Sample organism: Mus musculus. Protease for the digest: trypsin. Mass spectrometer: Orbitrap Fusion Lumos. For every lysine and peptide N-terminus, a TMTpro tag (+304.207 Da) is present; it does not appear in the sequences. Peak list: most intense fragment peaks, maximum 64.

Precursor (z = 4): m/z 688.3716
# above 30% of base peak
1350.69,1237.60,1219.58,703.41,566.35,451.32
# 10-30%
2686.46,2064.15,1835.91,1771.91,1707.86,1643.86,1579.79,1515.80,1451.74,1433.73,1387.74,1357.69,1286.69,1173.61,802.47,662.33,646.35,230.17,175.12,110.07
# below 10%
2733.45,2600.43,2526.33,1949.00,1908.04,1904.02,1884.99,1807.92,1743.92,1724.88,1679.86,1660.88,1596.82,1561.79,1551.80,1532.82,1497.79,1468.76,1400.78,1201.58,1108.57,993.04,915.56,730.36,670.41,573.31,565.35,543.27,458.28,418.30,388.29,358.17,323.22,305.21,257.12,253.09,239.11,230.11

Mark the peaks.
451.32,y1
566.35,y2
703.41,y3
802.47,y4
915.56,y5
458.28,y5^2
1400.78,y9
418.30,b1
1108.57,b6
1237.60,b7
1350.69,b8
1451.74,b9
1579.79,b10
1707.86,b11
1835.91,b12
1949.00,b13
1173.61,b7-CH4SO
1219.58,b7-H2O
1286.69,b8-CH4SO
1387.74,b9-CH4SO
1433.73,b9-H2O
1515.80,b10-CH4SO
1561.79,b10-H2O
1643.86,b11-CH4SO
1771.91,b12-CH4SO
1884.99,b13-CH4SO
1551.80,a10
1679.86,a11
1807.92,a12
230.11,int TQ
253.09,int HD
257.12,int QQ
358.17,int TQQ
110.07,imm. H
305.21,cleaved tag

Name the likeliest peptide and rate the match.
LREEM(ox)EEITQQQLVHDK - high, 99%

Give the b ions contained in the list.
b1, b6, b7, b8, b9, b10, b11, b12 and b13.

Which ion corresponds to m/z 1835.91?
The m/z 1835.91 peak is b12, meaning the first 12 residues (LREEMEEITQQQ), charge 1+.